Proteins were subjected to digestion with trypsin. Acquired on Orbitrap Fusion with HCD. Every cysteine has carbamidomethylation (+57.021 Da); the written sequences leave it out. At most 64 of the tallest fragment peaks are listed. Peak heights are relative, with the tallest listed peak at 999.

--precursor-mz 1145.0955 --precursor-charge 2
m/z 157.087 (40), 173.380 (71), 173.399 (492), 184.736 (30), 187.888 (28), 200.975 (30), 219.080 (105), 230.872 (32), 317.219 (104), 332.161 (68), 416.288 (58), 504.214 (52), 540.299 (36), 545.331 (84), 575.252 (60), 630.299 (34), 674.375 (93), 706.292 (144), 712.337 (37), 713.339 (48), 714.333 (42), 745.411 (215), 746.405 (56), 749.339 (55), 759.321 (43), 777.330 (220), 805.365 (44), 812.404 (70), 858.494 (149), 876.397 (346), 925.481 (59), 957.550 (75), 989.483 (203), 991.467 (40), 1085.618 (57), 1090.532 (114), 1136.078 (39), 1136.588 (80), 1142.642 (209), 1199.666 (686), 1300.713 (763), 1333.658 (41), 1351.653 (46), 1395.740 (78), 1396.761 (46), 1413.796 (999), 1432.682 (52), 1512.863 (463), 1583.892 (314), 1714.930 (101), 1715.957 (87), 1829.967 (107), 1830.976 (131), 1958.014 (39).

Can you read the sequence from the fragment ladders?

Precursor neutral mass is 2288.176 Da (m/z 1145.0955, charge state 2+).

The y ladder begins at 19.018 (water plus a proton) and is read from the C-terminus:
y 317.219: +298.201 = a gap of unknown composition
y 416.288: +99.069 = V
y 545.331: +129.043 = E
y 674.375: +129.044 = E
y 745.411: +71.036 = A
y 858.494: +113.083 = L/I
y 1085.618: +227.124 = a gap that could be A + R, or L/I + N, or Q + V
y 1142.642: +57.024 = G
y 1199.666: +57.024 = G
y 1300.713: +101.047 = T
y 1413.796: +113.083 = L/I
y 1512.863: +99.067 = V
y 1583.892: +71.029 = A
y 1714.930: +131.038 = M
y 1829.967: +115.037 = D
y 1958.014: +128.047 = Q
End of the y ladder to MH+: 331.17 = a gap of unknown composition

b ladder, read from the N-terminal end, beginning with a proton (1.007):
b2 219.080: +218.073 = a gap that could be A + M(+15.99), or M + S
b3 332.161: +113.081 = L/I
b5 575.252: +243.091 = a gap that could be D + Q, or E + N, or G + W
b6 706.292: +131.040 = M
b7 777.330: +71.038 = A
b8 876.397: +99.067 = V
b9 989.483: +113.086 = L/I
b10 1090.532: +101.049 = T

Putting the steps together: [218.073]LQDMAVLTGG[227.124]LAEEV[298.201]. This is not a full sequence. Leu and Ile weigh the same, so both are written L.

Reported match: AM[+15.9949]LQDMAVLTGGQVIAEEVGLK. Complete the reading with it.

- AM[+15.9949]: calculated 218.073, observed 218.073
- QV: calculated 227.127, observed 227.124
- GLK: calculated 298.200, observed 298.201
The peptide's calculated mass is 2288.176 Da.

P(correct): 0.99
Explained peaks: y3 = 317.219, y4 = 416.288, y5 = 545.331, y6 = 674.375, y7 = 745.411, y8 = 858.494, y10 = 1085.618, y11 = 1142.642, y12 = 1199.666, y13 = 1300.713, y14 = 1413.796, y15 = 1512.863, y16 = 1583.892, y17 = 1714.930, y18 = 1829.967, y19 = 1958.014, b2 = 219.080, b3 = 332.161, b5 = 575.252, b6 = 706.292, b7 = 777.330, b8 = 876.397, b9 = 989.483, b10 = 1090.532, y14-17 = 1396.761, b7-18 = 759.321, b9-64 = 925.481, p-17^2 = 1136.588, internal M[+15.9949]LQD = 504.214, y18+i = 1830.976